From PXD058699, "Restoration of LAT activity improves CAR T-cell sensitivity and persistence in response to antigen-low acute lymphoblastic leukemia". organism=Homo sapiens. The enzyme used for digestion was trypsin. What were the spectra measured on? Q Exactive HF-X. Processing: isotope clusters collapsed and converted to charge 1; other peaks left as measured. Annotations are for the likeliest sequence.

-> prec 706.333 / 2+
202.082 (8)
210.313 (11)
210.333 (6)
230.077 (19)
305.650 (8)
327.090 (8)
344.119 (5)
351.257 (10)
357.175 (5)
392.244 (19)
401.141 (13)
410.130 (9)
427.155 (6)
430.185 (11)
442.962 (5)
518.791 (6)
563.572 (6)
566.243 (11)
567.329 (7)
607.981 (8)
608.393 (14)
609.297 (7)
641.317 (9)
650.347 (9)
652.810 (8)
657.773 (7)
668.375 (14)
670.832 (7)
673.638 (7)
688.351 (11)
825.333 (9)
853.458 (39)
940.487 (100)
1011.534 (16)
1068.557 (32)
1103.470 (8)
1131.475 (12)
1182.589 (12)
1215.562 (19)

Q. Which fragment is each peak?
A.
a2: 202.082
b2: 230.077
b3-NH3: 327.090
b3: 344.119
y3: 351.257
b4: 401.141
y5: 567.329
y6: 668.375
y8: 853.458
y9: 940.487
y10: 1011.534
y11: 1068.557
y12: 1182.589

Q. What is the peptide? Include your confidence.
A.
#1 NDNGASGQTSESIK(+4): near certain, 99%

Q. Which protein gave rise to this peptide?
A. SAFB-like transcription modulator (SLTM, Q9NWH9), residues 528 to 541.

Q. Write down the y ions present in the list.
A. y3, y5, y6, y8, y9, y10, y11 and y12.